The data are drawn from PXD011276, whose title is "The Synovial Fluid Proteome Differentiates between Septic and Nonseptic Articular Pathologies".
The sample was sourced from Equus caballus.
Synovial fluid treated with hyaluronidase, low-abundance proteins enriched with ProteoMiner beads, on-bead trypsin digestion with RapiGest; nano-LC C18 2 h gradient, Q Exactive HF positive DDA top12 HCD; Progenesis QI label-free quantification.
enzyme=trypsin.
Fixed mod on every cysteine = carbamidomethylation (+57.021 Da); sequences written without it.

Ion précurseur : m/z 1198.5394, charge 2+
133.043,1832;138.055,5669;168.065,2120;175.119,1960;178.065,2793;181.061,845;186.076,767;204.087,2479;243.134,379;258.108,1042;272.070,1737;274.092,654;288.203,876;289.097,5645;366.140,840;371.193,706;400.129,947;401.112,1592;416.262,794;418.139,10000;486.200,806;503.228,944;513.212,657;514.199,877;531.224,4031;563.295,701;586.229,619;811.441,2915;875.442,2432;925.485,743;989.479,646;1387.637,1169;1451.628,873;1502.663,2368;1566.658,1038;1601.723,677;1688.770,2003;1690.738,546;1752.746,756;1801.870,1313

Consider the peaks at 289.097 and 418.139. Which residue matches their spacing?
It works out to 129.042, which fits glutamate (E) (residue mass 129.043).

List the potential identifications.
CQEILSVDCSTNNPSQM[Oxidation]QLR
Conf.: very strong, 99%

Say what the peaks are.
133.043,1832 a1;138.055,5669 ?;168.065,2120 ?;175.119,1960 y1;178.065,2793 ?;181.061,845 ?;186.076,767 ?;204.087,2479 ?;243.134,379 internal-EI;258.108,1042 internal-QE;272.070,1737 b2-17;274.092,654 ?;288.203,876 y2;289.097,5645 b2;366.140,840 ?;371.193,706 internal-QEI;400.129,947 b3-18;401.112,1592 b3-17;416.262,794 y3;418.139,10000 b3;486.200,806 ?;503.228,944 a4;513.212,657 b4-18;514.199,877 b4-17;531.224,4031 b4;563.295,701 y4;586.229,619 ?;811.441,2915 y7-64;875.442,2432 y7;925.485,743 y8-64;989.479,646 y8;1387.637,1169 y12-64;1451.628,873 y12;1502.663,2368 y13-64;1566.658,1038 y13;1601.723,677 y14-64;1688.770,2003 y15-64;1690.738,546 ?;1752.746,756 y15;1801.870,1313 ?

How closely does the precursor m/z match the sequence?
The error is +3.2 ppm, given a calculated m/z of 1198.5356.